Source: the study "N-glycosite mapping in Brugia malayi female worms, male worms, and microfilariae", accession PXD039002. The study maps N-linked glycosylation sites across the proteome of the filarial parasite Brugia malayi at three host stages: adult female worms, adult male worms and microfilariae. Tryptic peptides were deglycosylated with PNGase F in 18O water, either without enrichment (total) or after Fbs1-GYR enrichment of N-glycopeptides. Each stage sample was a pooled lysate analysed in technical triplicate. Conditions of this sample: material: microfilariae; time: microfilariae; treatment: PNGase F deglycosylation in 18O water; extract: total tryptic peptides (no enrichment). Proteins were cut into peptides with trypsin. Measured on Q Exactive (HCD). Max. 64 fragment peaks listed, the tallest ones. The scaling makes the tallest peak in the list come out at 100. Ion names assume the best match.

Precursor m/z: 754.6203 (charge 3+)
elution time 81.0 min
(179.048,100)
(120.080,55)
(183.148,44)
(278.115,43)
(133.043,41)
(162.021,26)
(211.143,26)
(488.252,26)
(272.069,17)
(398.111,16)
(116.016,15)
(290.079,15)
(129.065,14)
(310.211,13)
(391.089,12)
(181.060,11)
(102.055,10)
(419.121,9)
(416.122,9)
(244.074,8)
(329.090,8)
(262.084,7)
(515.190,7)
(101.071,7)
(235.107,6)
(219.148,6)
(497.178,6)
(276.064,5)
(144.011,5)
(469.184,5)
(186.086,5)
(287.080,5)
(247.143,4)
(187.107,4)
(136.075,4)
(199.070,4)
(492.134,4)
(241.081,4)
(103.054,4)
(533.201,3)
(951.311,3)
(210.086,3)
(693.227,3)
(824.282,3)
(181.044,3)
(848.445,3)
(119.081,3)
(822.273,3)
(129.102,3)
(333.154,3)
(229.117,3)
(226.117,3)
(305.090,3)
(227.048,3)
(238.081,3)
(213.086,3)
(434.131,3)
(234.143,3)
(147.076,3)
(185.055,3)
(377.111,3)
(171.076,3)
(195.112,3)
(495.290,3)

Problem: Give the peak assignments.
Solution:
imm Q 101.071
a1 102.055
imm F 120.080
imm C(cam) 133.043
y1 179.048
internal PI-CO 183.148
internal GQ 186.086
internal SV 187.107
internal PI 211.143
internal QP 226.117
a2 262.084
b2-H2O 272.069
internal C[Carbamidomethyl]D 276.064
y2 278.115
internal C[Carbamidomethyl]GS-H2O 287.080
b2 290.079
internal C[Carbamidomethyl]GS 305.090
internal PIV 310.211
b3-H2O 329.090
internal FGQ 333.154
internal TC[Carbamidomethyl]D 377.111
internal C[Carbamidomethyl]DD 391.089
b4-H2O 416.122
internal C[Carbamidomethyl]EE 419.121
b4 434.131
y4 488.252
internal TC[Carbamidomethyl]DD 492.134
b5-H2O 515.190
b5 533.201
b6 693.227
b7 822.273
b8 951.311

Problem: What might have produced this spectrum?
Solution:
1. EC[Carbamidomethyl]GSVC[Carbamidomethyl]EETC[Carbamidomethyl]DDFGQPIVC[Carbamidomethyl] - 99%

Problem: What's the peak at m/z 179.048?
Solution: m/z 179.048 is due to y1, that is, the last residue (C), charge 1+.